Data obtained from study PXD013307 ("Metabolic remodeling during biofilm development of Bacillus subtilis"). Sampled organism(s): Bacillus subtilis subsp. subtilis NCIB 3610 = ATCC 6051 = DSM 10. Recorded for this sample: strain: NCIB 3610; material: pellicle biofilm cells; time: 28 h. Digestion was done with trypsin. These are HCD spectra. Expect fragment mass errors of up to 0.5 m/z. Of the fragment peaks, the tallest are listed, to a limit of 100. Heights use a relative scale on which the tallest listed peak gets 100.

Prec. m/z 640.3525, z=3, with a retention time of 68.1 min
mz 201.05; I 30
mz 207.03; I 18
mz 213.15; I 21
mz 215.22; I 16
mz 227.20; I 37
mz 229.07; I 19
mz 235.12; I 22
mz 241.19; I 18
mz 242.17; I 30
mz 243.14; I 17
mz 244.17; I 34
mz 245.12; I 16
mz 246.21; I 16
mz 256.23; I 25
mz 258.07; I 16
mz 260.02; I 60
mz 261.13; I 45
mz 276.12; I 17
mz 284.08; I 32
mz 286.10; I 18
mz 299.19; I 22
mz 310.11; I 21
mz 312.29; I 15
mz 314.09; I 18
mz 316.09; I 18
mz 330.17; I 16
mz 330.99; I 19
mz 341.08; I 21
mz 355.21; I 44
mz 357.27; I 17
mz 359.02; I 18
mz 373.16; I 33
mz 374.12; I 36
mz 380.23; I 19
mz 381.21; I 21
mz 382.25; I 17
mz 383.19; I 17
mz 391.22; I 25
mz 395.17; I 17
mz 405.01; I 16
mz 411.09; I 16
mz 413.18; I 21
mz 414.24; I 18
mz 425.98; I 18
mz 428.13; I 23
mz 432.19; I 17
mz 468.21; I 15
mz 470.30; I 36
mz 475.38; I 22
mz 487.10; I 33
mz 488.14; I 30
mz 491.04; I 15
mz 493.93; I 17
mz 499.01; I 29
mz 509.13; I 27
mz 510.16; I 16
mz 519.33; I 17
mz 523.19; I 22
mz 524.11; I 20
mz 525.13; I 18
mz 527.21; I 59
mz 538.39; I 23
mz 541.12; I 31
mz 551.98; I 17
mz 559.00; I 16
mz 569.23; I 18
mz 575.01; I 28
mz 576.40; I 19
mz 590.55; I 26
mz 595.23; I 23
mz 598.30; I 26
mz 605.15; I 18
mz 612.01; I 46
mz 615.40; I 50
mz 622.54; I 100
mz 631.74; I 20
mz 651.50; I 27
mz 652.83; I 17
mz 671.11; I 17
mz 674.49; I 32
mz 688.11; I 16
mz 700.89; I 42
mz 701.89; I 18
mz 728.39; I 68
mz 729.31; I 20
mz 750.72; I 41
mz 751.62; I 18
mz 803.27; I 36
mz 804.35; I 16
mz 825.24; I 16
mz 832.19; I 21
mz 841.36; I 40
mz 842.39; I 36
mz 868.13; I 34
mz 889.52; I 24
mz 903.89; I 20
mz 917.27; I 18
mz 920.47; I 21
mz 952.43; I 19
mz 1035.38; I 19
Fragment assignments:
260.02: b2
373.16: b3
374.12: y3
487.10: y4
559.00: y9^2
598.30: y5-17
615.40: y5
652.83: b11^2
728.39: y6
729.31: y6 13C
803.27: b7
804.35: b7 13C
841.36: y7
Best hit: MQIDSIDFQILQLLNK (0.99)
Chemical formula: C86H143N21O26S | Calculated mass: 1918.0234 Da | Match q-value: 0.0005 | Source protein: HTH-type transcriptional regulator LrpB (lrpB, P96653) | Species: Bacillus subtilis | Neutral mass: 1918.036 Da